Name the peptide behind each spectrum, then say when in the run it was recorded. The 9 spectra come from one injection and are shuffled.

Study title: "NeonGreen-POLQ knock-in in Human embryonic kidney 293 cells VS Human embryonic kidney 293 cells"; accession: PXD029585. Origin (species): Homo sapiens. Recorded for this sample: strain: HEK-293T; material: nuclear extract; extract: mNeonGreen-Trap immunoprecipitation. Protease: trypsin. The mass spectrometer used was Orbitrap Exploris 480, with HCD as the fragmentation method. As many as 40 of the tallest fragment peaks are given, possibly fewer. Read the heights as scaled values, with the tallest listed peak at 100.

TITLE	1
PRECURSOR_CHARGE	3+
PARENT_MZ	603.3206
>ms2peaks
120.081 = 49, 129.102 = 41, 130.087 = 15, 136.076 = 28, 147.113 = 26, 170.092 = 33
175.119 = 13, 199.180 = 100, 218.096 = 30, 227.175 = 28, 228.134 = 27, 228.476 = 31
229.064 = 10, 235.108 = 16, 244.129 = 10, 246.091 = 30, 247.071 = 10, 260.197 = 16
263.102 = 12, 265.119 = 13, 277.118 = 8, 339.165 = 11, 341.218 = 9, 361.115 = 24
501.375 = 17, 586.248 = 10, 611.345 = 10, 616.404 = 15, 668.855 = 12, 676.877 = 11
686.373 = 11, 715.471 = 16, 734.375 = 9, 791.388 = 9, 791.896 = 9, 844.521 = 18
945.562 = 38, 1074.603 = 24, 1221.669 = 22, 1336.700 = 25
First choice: ILNMDFETEVDKILK (almost certain, 99%)
Identified fragments: 147.113 is y1 +K | 260.197 is y2 +L | 501.375 is y4 +KI | 616.404 is y5 +D | 715.471 is y6 +V | 844.521 is y7 +E | 945.562 is y8 +T | 1074.603 is y9 +E | 1221.669 is y10 +F | 611.345 is y10 2+ | 1336.700 is y11 +D | 668.855 is y11 2+ | 734.375 is y12 2+ +M | 791.388 is y13 2+ +N | 227.175 is b2 +IL | 341.218 is b3 +N | 129.102 is y1-H2O | 130.087 is y1-NH3 | 199.180 is a2 | 218.096 is internal NM-CO | 228.134 is internal LN | 235.108 is internal DF-CO | 244.129 is internal DK | 246.091 is internal NM | 263.102 is internal DF | 277.118 is internal FE | 361.115 is internal NMD | 120.081 is immonium F | 791.896 is y13 2+ 13C
Recorded at 83.6 min

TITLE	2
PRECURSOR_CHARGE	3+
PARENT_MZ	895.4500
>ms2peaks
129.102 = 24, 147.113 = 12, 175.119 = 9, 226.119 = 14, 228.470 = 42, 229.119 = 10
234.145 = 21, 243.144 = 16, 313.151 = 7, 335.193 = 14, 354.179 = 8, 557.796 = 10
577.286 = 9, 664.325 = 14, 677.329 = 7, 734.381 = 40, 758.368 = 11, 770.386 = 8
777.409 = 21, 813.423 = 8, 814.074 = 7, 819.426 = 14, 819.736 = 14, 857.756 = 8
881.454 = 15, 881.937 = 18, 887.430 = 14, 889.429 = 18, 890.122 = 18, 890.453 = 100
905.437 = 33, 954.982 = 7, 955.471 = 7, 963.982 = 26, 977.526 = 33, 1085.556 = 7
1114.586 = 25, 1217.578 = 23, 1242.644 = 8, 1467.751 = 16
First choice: IDTGENKFPGSAPQQHSILSNQTSK (almost certain, 99%)
Identified fragments: 147.113 is y1 +K | 234.145 is y2 +S | 335.193 is y3 +T | 664.325 is y6 +SNQ | 777.409 is y7 +L | 977.526 is y9 +SI | 1114.586 is y10 +H | 557.796 is y10 2+ | 1242.644 is y11 +Q | 1467.751 is y13 +PQ | 734.381 is y13 2+ | 813.423 is y15 2+ +SA | 890.453 is y17 2+ +PG | 963.982 is y18 2+ +F | 857.756 is y24 3+ | 229.119 is b2 +ID | 758.368 is b7 | 905.437 is b8 +F | 1217.578 is b12 | 129.102 is y1-H2O | 881.454 is y17-H2O 2+ | 881.937 is y17-NH3 2+ | 954.982 is y18-H2O 2+ | 955.471 is y18-NH3 2+ | 887.430 is b8-H2O | 226.119 is internal PQ | 243.144 is internal NK | 313.151 is internal PGSA | 354.179 is internal PQQ
Recorded at 42.3 min

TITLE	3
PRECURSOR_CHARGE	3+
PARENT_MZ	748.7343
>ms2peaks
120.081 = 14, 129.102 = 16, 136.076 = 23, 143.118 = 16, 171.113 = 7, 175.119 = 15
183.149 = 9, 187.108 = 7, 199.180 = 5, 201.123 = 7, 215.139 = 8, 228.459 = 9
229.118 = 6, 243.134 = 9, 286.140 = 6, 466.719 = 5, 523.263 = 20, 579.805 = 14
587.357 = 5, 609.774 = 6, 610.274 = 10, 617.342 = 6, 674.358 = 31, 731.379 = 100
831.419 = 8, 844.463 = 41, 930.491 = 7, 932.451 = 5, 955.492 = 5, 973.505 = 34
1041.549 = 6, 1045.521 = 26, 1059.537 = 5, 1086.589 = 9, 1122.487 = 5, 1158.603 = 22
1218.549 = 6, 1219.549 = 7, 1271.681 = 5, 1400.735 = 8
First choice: LPTKDFEVDLLEIGGSQNLR (almost certain, 98%)
Identified fragments: 175.119 is y1 +R | 617.342 is y5 | 674.358 is y6 +G | 731.379 is y7 +G | 844.463 is y8 +I | 973.505 is y9 +E | 1086.589 is y10 +L | 831.419 is b7 | 930.491 is b8 +V | 1045.521 is b9 +D | 523.263 is b9 2+ | 1158.603 is b10 +L | 579.805 is b10 2+ | 1271.681 is b11 +L | 1400.735 is b12 +E | 955.492 is y9-H2O | 183.149 is a2 | 143.118 is internal IG-CO | 171.113 is internal IG | 201.123 is internal EV-CO | 215.139 is internal LE-CO | 229.118 is internal EV | 243.134 is internal LE | 120.081 is immonium F
Recorded at 78.9 min

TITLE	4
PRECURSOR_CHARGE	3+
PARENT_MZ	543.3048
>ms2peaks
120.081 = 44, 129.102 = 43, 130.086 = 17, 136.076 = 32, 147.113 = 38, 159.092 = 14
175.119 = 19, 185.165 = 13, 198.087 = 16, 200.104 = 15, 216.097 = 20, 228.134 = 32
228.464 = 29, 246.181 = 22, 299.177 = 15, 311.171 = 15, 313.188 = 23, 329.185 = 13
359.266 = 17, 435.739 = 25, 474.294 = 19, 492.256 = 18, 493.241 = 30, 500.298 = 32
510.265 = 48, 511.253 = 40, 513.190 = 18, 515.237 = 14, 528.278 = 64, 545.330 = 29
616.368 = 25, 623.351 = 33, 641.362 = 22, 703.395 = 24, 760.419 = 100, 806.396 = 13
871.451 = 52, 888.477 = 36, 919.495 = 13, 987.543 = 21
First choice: QAINTIVQGSAADIVK (almost certain, 99%)
Identified fragments: 147.113 is y1 +K | 246.181 is y2 +V | 359.266 is y3 +I | 474.294 is y4 +D | 545.330 is y5 +A | 616.368 is y6 +A | 703.395 is y7 +S | 760.419 is y8 +G | 888.477 is y9 +Q | 987.543 is y10 +V | 200.104 is b2 +QA | 313.188 is b3 +I | 528.278 is b5 +NT | 641.362 is b6 +I | 129.102 is y1-H2O | 130.086 is y1-NH3 | 871.451 is y9-NH3 | 435.739 is y9-H2O 2+ | 510.265 is b5-H2O | 511.253 is b5-NH3 | 623.351 is b6-H2O | 198.087 is internal NT-H2O | 216.097 is internal NT | 228.134 is internal IN
Recorded at 61.3 min

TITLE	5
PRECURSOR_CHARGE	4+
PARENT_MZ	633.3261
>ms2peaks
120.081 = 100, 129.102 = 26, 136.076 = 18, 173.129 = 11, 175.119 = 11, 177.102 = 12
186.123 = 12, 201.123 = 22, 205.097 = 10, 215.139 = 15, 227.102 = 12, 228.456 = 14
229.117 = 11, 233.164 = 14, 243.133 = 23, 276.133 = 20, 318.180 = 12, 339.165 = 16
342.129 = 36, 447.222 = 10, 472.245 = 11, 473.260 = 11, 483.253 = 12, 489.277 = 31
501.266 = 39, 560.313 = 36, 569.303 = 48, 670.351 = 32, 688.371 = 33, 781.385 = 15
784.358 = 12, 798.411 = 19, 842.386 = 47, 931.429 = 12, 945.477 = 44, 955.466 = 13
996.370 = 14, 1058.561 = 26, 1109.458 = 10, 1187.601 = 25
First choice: GKSEVPEDLAGFIELFQTPSHTK (almost certain, 99%)
Identified fragments: 569.303 is y5 | 670.351 is y6 +T | 798.411 is y7 +Q | 945.477 is y8 +F | 1058.561 is y9 +L | 1187.601 is y10 +E | 483.253 is y12 3+ +FI | 186.123 is b2 +GK | 501.266 is b5 +SEV | 842.386 is b8 +PED | 955.466 is b9 +L | 129.102 is y1-H2O | 781.385 is y7-NH3 | 177.102 is internal GF-CO | 201.123 is internal EV-CO | 205.097 is internal GF | 215.139 is internal IE-CO | 227.102 is internal PE | 229.117 is internal EV | 243.133 is internal IE | 276.133 is internal FQ | 318.180 is internal GFI | 342.129 is internal PED | 447.222 is internal GFIE | 120.081 is immonium F
Recorded at 84.3 min

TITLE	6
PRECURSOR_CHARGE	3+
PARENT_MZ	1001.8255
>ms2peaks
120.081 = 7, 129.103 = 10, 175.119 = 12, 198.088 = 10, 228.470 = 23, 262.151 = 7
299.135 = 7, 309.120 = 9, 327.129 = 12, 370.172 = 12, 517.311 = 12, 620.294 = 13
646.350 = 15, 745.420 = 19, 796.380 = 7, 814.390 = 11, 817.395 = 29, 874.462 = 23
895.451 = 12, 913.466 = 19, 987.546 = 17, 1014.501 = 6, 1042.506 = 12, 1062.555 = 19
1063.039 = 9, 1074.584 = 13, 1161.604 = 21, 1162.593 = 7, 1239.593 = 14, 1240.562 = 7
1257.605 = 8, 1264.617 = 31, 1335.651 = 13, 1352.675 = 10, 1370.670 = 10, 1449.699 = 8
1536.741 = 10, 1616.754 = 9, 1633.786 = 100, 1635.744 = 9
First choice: EAEKENLVEQSIPSNACSSLEVEAAISR (almost certain, 99%)
Identified fragments: 175.119 is y1 +R | 262.151 is y2 +S | 517.311 is y5 +AAI | 646.350 is y6 +E | 745.420 is y7 +V | 874.462 is y8 +E | 987.546 is y9 +L | 1074.584 is y10 +S | 1161.604 is y11 +S | 1264.617 is y12 +C | 1335.651 is y13 +A | 1449.699 is y14 +N | 1536.741 is y15 +S | 1633.786 is y16 +P | 817.395 is y16 2+ | 814.390 is b7 | 913.466 is b8 +V | 1042.506 is b9 +E | 1257.605 is b11 +QS | 1370.670 is b12 +I | 1616.754 is y16-NH3 | 796.380 is b7-H2O | 895.451 is b8-H2O | 1239.593 is b11-H2O | 1240.562 is b11-NH3 | 620.294 is b11-H2O 2+ | 1352.675 is b12-H2O | 299.135 is internal PSN | 370.172 is internal PSNA
Recorded at 72.0 min

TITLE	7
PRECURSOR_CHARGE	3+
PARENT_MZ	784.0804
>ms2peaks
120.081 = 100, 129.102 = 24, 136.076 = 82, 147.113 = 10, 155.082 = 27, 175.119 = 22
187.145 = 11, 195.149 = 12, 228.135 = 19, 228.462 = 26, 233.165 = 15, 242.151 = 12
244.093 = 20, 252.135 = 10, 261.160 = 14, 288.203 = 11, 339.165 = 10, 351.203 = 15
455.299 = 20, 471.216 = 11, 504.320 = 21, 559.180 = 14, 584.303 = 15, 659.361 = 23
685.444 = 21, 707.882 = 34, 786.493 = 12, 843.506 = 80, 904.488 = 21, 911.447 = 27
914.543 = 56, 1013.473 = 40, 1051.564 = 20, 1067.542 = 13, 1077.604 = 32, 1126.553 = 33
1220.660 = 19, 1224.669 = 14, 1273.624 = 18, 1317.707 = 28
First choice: KVQVPNCDEIFYAGTGNLLLR (almost certain, 99%)
Identified fragments: 175.119 is y1 +R | 288.203 is y2 +L | 685.444 is y6 | 786.493 is y7 +T | 843.506 is y8 +G | 914.543 is y9 +A | 1077.604 is y10 +Y | 1224.669 is y11 +F | 455.299 is b4 | 1013.473 is b9 | 1126.553 is b10 +I | 1273.624 is b11 +F | 228.135 is internal VQ | 233.165 is internal IF-CO | 261.160 is internal IF | 559.180 is internal PNCDE | 120.081 is immonium F | 136.076 is immonium Y
Recorded at 81.4 min

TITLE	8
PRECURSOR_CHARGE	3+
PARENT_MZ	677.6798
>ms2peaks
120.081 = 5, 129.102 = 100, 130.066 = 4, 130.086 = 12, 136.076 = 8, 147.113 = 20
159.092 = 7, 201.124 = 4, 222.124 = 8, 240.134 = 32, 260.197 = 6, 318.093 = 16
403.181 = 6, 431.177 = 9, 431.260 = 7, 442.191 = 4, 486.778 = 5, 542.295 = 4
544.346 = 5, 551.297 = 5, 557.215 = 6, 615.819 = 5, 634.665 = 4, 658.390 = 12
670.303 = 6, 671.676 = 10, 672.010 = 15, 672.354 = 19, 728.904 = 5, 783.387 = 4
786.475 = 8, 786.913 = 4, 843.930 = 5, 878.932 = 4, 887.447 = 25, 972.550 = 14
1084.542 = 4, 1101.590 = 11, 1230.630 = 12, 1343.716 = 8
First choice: EKSDDILEEGEKNLGNIK (almost certain, 99%)
Identified fragments: 147.113 is y1 +K | 260.197 is y2 +I | 431.260 is y4 +GN | 544.346 is y5 +L | 658.390 is y6 +N | 972.550 is y9 +GEK | 486.778 is y9 2+ | 1101.590 is y10 +E | 551.297 is y10 2+ | 1230.630 is y11 +E | 615.819 is y11 2+ | 1343.716 is y12 +L | 728.904 is y13 2+ +I | 843.930 is y15 2+ +DD | 887.447 is y16 2+ +S | 634.665 is y17 3+ +K | 129.102 is y1-H2O | 130.086 is y1-NH3 | 542.295 is y10-H2O 2+ | 878.932 is y16-NH3 2+ | 240.134 is b2-H2O | 442.191 is b4-H2O | 557.215 is b5-H2O | 670.303 is b6-H2O | 783.387 is b7-H2O | 671.676 is p-H2O 3+ | 672.010 is p-NH3 3+ | 318.093 is internal SDD | 431.177 is internal SDDI
Recorded at 54.6 min

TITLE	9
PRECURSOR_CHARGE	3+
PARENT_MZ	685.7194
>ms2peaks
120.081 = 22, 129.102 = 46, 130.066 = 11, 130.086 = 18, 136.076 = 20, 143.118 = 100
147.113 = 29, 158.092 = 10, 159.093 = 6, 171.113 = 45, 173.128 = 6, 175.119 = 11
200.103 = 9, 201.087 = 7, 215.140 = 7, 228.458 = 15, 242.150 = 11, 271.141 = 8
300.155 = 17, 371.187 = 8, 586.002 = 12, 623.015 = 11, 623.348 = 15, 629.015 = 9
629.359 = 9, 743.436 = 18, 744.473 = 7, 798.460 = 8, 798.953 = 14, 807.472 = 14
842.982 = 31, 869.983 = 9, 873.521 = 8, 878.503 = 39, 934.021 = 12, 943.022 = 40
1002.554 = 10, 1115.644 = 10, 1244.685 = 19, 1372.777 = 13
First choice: GLEAAQIKELEELRQTVK (almost certain, 99%)
Identified fragments: 147.113 is y1 +K | 744.473 is y6 | 873.521 is y7 +E | 1002.554 is y8 +E | 1115.644 is y9 +L | 1244.685 is y10 +E | 1372.777 is y11 +K | 743.436 is y12 2+ +I | 807.472 is y13 2+ +Q | 842.982 is y14 2+ +A | 878.503 is y15 2+ +A | 586.002 is y15 3+ | 943.022 is y16 2+ +E | 629.015 is y16 3+ | 171.113 is b2 +GL | 300.155 is b3 +E | 129.102 is y1-H2O | 130.086 is y1-NH3 | 798.460 is y13-H2O 2+ | 798.953 is y13-NH3 2+ | 869.983 is y15-NH3 2+ | 934.021 is y16-H2O 2+ | 143.118 is a2 | 200.103 is internal AQ | 201.087 is internal EA | 242.150 is internal QI | 271.141 is internal AAQ
Recorded at 61.9 min